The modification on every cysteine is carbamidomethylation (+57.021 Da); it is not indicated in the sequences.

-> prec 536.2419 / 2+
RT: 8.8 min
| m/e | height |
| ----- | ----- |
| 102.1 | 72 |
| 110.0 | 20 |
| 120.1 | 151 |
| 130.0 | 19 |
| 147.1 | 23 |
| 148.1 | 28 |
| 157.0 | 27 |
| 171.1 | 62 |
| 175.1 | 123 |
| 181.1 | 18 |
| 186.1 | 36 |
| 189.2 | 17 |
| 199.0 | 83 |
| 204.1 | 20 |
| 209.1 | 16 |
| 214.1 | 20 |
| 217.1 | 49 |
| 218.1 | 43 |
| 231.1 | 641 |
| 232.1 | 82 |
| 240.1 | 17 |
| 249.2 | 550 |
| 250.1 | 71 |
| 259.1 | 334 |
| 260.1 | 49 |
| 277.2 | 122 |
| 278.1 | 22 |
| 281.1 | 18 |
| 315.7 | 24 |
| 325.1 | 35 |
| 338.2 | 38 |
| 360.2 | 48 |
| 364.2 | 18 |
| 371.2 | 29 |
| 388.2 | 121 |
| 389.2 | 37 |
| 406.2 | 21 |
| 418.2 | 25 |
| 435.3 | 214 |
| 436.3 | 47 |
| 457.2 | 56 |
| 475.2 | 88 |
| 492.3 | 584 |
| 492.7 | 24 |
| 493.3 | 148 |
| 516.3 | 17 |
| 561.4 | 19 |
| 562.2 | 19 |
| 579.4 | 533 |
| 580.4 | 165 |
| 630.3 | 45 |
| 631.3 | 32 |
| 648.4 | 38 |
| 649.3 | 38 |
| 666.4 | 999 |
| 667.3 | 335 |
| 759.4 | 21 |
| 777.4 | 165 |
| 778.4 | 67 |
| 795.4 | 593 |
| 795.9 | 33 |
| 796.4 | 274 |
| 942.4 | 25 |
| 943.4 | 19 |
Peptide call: EFESSGPYR (0.99)
Elemental formula: C47H66N12O17; Precursor error: +2.2 ppm; Intensity explained: 70%; Backbone bonds with an ion: 8 of 8; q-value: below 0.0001; Source protein: DNA-directed RNA polymerase subunit beta (Nmar_0347, A9A459); Species: Nitrosopumilus maritimus; Neutral mass: 1070.469 Da
Annotated peaks: y6 666.4, y7 795.4, y4 492.3, a2 249.2, y5 579.4, y6 isotope 667.3, b2-H2O 259.1, y3 435.3, y7-H2O 777.4, imm F 120.1, b4 493.3, y1 175.1, b2 277.2, b3-H2O 388.2, b4-H2O or y4-NH3 475.2, a1 102.1, y3 isotope 436.3, y6-NH3 649.3, y2 338.2, y6-H2O 648.4, b3-H2O isotope 389.2, y3-NH3 418.2, y8 942.4, b3 406.2, y8 isotope 943.4

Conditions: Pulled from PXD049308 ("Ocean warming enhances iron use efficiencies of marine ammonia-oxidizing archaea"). Sample source (organism): Nitrosopumilus maritimus SCM1. Conditions of this sample: strain: SCM1; material: whole cells; medium: trace metal clean medium with 1 mM ammonia. The digesting enzyme was trypsin. Data acquired on Orbitrap Fusion. Expect fragment mass errors of up to 0.5 m/z.